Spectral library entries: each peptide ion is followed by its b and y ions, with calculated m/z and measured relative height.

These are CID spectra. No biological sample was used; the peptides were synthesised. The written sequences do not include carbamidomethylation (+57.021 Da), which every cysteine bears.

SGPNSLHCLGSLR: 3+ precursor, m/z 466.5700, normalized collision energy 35
145.061	31	b2
175.119	13	y1
216.632	7	y4(2+)
242.114	29	b3
273.174	2	y5(2+)
288.203	8	y2
347.169	18	b7(2+)
353.189	79	y6(2+)
356.156	49	b4
375.235	23	y3
421.719	151	y7(2+)
427.185	69	b8(2+)
432.257	230	y4
443.188	46	b5
478.261	210	y8(2+)
483.727	45	b9(2+)
512.237	43	b10(2+)
521.777	340	y9(2+)
545.341	114	y5
555.753	1	b11(2+)
556.273	16	b6
578.798	269	y10(2+)
612.296	27	b12(2+)
627.325	999	y11(2+)
655.835	116	y12(2+)
693.331	16	b7
705.371	55	y6
842.430	5	y7
853.362	5	b8
1023.468	1	b10
1042.546	4	y9
1156.589	1	y10

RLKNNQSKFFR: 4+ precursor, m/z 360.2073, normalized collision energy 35
161.597	11	y2(2+)
175.119	323	y1
209.463	48	b5(3+)
235.132	595	y3(2+)
252.149	27	b6(3+)
256.669	129	b4(2+)
270.192	385	b2
271.485	105	y6(3+)
299.179	118	y4(2+)
309.500	183	y7(3+)
313.690	181	b5(2+)
322.187	999	y2
323.858	153	b8(3+)
342.695	488	y5(2+)
372.881	136	b9(3+)
377.720	98	b6(2+)
390.212	292	y9(3+)
398.287	632	b3
406.724	81	y6(2+)
421.236	372	b7(2+)
463.746	571	y7(2+)
469.256	912	y3
485.283	722	b8(2+)
512.330	198	b4
520.767	318	y8(2+)
584.815	17	y9(2+)
597.351	43	y4
626.373	27	b5
632.352	17	b10(2+)
684.383	55	y5
754.432	11	b6
841.464	10	b7

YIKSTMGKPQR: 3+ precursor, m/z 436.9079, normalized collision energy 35
175.119	32	y1
200.619	37	y3(2+)
203.128	3	b3(2+)
264.666	10	y4(2+)
277.155	55	b2
293.177	17	y5(2+)
297.168	4	b5(2+)
303.178	43	y2
358.697	66	y6(2+)
362.689	8	b6(2+)
391.199	10	b7(2+)
400.230	356	y3
405.250	29	b3
409.221	35	y7(2+)
452.737	137	y8(2+)
455.247	23	b8(2+)
492.282	7	b4
516.785	999	y9(2+)
528.325	41	y4
567.802	15	b10(2+)
573.327	139	y10(2+)
585.347	64	y5
593.329	13	b5
716.387	9	y6
724.370	24	b6
781.391	24	b7
817.435	4	y7
904.467	14	y8
909.486	9	b8

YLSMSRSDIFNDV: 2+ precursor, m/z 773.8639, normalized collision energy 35
233.113	18	y2
277.155	62	b2
347.156	97	y3
364.187	43	b3
413.200	28	b7(2+)
483.238	15	y8(2+)
494.225	302	y4
495.227	110	b4
526.754	35	y9(2+)
527.255	27	b9(2+)
582.259	22	b5
592.274	53	y10(2+)
600.790	39	b10(2+)
607.309	99	y5
635.790	113	y11(2+)
657.811	136	b11(2+)
692.332	72	y12(2+)
715.324	999	b12(2+)
722.336	71	y6
738.360	187	b6
809.368	41	y7
825.392	50	b7
940.419	141	b8
965.469	51	y8
1052.501	113	y9
1053.503	975	b9
1183.541	56	y10
1200.572	361	b10
1270.573	186	y11
1314.615	54	b11
1383.657	4	y12
1429.642	3	b12

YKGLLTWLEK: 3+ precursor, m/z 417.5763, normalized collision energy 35
147.113	77	y1
175.097	20	b3(2+)
195.123	21	y3(2+)
276.155	135	y2
288.163	801	y4(2+)
288.181	801	b5(2+)
292.166	119	b2
338.687	854	y5(2+)
338.705	854	b6(2+)
349.187	11	b3
389.239	777	y3
395.229	148	y6(2+)
431.745	257	b7(2+)
451.771	6	y7(2+)
462.271	145	b4
480.282	55	y8(2+)
488.287	114	b8(2+)
544.329	380	y9(2+)
552.808	211	b9(2+)
575.319	999	y4
575.355	999	b5
676.366	636	y5
676.403	636	b6
789.451	14	y6
862.482	20	b7
959.556	4	y8
975.566	1	b8

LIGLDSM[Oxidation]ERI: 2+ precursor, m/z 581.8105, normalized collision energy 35
227.175	140	b2
284.197	106	b3
288.203	24	y2
326.160	1	y5(2+)
383.674	10	y6(2+)
397.281	54	b4
417.246	50	y3
440.216	8	y7(2+)
468.726	84	y8(2+)
512.308	77	b5
516.263	259	b9(2+)
525.268	133	y9(2+)
564.281	60	y4
599.340	5	b6
651.313	179	y5
746.375	21	b7
766.340	404	y6
875.418	15	b8
879.424	65	y7
936.445	999	y8
1031.519	7	b9
1049.530	13	y9